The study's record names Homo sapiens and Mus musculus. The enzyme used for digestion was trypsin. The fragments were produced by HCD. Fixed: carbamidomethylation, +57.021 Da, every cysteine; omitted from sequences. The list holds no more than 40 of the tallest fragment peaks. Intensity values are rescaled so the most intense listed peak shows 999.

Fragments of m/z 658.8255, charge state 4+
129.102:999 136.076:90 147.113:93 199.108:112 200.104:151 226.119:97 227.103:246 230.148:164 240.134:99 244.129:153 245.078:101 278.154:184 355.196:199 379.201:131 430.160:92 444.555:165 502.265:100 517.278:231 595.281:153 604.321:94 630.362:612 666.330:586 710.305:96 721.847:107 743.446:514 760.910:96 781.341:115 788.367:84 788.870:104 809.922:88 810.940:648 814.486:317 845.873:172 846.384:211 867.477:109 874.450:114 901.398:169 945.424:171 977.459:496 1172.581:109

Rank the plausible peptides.
KPYQLIAQDN[+0.9840]EPEKPVADSETKM
Probability correct: 0.98

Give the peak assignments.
[(630.362, "b5"), (666.330, "y12++"), (743.446, "b6"), (977.459, "y9"), (814.486, "b7"), (227.103, "int(EP)"), (517.278, "b4"), (355.196, "int(PEK)"), (278.154, "y2"), (845.873, "y15++"), (945.424, "y17++"), (901.398, "y16-NH3++"), (444.555, "y12+++"), (230.148, "int(TK)"), (595.281, "y5"), (200.104, "int(AQ)"), (379.201, "y3"), (781.341, "y7"), (199.108, "int(EP-CO)"), (1172.581, "b10"), (721.847, "y13-H2O++"), (788.870, "y14++ isotope"), (245.078, "int(N[+0.9840]E)"), (502.265, "int(PYQL)"), (710.305, "y6"), (430.160, "int(AQDN[+0.9840])"), (136.076, "imm. Y"), (788.367, "y14++")]